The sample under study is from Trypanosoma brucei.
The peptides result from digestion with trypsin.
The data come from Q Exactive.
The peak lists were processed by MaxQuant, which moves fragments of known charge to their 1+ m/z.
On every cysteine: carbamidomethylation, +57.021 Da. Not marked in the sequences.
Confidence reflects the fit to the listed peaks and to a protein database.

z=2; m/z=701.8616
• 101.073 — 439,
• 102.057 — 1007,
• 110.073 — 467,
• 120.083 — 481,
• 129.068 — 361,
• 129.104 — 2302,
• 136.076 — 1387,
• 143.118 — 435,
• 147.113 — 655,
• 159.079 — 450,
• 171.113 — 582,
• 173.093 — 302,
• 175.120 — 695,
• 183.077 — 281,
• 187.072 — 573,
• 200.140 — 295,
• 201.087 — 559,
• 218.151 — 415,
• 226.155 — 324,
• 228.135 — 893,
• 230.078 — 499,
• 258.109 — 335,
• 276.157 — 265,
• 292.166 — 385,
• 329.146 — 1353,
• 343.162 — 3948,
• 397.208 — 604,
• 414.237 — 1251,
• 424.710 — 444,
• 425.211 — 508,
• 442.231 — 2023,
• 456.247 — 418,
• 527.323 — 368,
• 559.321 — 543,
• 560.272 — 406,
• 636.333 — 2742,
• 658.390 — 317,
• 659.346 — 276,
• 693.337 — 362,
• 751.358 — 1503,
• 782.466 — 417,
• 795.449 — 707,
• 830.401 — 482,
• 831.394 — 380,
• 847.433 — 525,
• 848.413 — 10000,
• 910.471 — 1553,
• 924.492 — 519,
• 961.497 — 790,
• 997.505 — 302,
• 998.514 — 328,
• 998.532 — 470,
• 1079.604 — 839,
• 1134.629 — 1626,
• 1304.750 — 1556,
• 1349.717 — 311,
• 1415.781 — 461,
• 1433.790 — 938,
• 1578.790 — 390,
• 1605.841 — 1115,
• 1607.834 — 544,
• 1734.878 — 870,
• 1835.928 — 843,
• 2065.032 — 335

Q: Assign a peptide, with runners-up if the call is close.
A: LNDVIPN(+0.98)ATTTSR
Reliability: 99%

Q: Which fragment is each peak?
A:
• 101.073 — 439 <n/a>,
• 102.057 — 1007 <n/a>,
• 110.073 — 467 <n/a>,
• 120.083 — 481 <n/a>,
• 129.068 — 361 <n/a>,
• 129.104 — 2302 <n/a>,
• 136.076 — 1387 <n/a>,
• 143.118 — 435 <n/a>,
• 147.113 — 655 <n/a>,
• 159.079 — 450 <N(+0.98)A-CO internal>,
• 171.113 — 582 <n/a>,
• 173.093 — 302 <AT internal>,
• 175.120 — 695 <y1>,
• 183.077 — 281 <n/a>,
• 187.072 — 573 <N(+0.98)A internal>,
• 200.140 — 295 <a2>,
• 201.087 — 559 <n/a>,
• 218.151 — 415 <n/a>,
• 226.155 — 324 <n/a>,
• 228.135 — 893 <b2>,
• 230.078 — 499 <ND internal>,
• 258.109 — 335 <n/a>,
• 276.157 — 265 <n/a>,
• 292.166 — 385 <n/a>,
• 329.146 — 1353 <NDV internal>,
• 343.162 — 3948 <b3>,
• 397.208 — 604 <IPN(+0.98)A internal>,
• 414.237 — 1251 <a4>,
• 424.710 — 444 <y8^2+>,
• 425.211 — 508 <n/a>,
• 442.231 — 2023 <b4>,
• 456.247 — 418 <n/a>,
• 527.323 — 368 <n/a>,
• 559.321 — 543 <n/a>,
• 560.272 — 406 <n/a>,
• 636.333 — 2742 <y6>,
• 658.390 — 317 <n/a>,
• 659.346 — 276 <n/a>,
• 693.337 — 362 <n/a>,
• 751.358 — 1503 <y7>,
• 782.466 — 417 <n/a>,
• 795.449 — 707 <n/a>,
• 830.401 — 482 <y8-H2O>,
• 831.394 — 380 <y8-NH3>,
• 847.433 — 525 <n/a>,
• 848.413 — 10000 <y8>,
• 910.471 — 1553 <n/a>,
• 924.492 — 519 <n/a>,
• 961.497 — 790 <y9>,
• 997.505 — 302 <n/a>,
• 998.514 — 328 <n/a>,
• 998.532 — 470 <n/a>,
• 1079.604 — 839 <n/a>,
• 1134.629 — 1626 <n/a>,
• 1304.750 — 1556 <n/a>,
• 1349.717 — 311 <n/a>,
• 1415.781 — 461 <n/a>,
• 1433.790 — 938 <n/a>,
• 1578.790 — 390 <n/a>,
• 1605.841 — 1115 <n/a>,
• 1607.834 — 544 <n/a>,
• 1734.878 — 870 <n/a>,
• 1835.928 — 843 <n/a>,
• 2065.032 — 335 <n/a>

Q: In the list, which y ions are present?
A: y1, y6, y7, y8 and y9.

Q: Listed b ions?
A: b2, b3 and b4.

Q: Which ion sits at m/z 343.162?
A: At m/z 343.162 the ion is b3, which denotes the first 3 residues (LND), charge 1+.

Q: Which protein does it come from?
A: Paraflagellar rod component (Tb10.26.0680, Q389K9), residues 30 to 42.